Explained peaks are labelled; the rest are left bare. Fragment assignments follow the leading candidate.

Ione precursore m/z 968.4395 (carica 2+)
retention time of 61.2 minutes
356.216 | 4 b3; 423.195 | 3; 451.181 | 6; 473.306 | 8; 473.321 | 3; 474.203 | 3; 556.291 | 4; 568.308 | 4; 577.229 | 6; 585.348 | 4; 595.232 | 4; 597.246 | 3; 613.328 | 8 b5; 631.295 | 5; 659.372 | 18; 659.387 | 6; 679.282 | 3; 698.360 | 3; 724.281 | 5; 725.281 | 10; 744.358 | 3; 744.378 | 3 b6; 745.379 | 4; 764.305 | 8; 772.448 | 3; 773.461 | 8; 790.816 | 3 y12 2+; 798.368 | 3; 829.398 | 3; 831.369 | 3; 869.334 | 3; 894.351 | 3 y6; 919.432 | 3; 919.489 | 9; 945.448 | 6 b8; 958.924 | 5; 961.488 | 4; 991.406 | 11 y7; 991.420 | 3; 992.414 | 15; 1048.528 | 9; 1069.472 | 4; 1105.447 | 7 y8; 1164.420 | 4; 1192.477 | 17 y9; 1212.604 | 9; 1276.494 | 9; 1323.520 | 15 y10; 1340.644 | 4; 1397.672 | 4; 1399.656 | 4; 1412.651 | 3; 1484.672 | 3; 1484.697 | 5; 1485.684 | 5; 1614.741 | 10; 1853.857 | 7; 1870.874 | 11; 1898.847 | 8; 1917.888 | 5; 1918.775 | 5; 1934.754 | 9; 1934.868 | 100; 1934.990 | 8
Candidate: LLEAWMSNPENC[+71.0371]C[+71.0371]QR [0.90]
Modified residues: propionamide on C12 and propionamide on C13
Formula: C80H126N24O26S3
Precursor mass error: +10.7 ppm
Protein: Ankyrin repeat and IBR domain-containing protein 1 (ANKIB1, Q9P2G1)
Residues: 269-283
Organism: Homo sapiens
Measured neutral mass: 1934.864 Da
Looks chimeric with: TGYESGEYEM[+15.9949]LGEGLGVK (2+, m/z 967.94): b4 (451.181), y5 (473.306), b6 (595.232), y7 (659.372), y8 (772.448), y9 (919.489), y10 (1048.528), b11 (1276.494)

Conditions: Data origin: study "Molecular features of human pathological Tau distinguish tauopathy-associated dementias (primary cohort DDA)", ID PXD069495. Species: Homo sapiens. The sample: material: cerebral cortex; clinical group: Alzheimer disease; extract: sarkosyl-insoluble fraction. The peptides result from digestion with trypsin. Instrument = timsTOF Pro.